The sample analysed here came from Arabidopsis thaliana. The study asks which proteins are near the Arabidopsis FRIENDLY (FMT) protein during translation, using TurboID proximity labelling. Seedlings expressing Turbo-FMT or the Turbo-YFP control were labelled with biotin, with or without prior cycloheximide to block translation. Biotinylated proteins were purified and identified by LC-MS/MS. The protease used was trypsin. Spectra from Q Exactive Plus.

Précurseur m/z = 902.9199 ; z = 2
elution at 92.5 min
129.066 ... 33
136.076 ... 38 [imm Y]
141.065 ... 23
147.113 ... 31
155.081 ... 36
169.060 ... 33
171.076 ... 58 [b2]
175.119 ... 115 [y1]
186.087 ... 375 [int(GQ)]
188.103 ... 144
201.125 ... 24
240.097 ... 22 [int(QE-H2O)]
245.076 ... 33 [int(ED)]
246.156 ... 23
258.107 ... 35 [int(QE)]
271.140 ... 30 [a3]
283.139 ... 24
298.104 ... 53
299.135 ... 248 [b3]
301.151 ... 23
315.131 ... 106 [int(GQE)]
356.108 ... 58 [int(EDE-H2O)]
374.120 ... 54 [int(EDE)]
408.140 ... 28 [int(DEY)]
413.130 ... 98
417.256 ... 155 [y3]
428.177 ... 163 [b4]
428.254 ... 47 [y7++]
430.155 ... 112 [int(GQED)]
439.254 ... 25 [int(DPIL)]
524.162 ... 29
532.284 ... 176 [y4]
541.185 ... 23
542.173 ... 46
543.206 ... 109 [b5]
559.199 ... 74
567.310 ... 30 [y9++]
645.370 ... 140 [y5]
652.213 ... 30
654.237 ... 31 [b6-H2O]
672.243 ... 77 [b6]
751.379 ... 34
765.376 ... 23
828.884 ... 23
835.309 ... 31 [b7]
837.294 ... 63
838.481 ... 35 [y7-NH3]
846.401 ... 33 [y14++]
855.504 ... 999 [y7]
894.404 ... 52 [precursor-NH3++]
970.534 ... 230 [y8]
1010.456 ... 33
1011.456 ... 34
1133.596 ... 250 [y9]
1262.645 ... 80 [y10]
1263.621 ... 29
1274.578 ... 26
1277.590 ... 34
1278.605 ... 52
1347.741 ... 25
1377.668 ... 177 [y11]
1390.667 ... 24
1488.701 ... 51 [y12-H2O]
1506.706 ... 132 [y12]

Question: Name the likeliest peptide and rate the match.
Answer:
  [Acetyl]-AGQEDEYDPILDNKR: very strong, 99%

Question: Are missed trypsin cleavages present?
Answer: 1 skipped, after K14.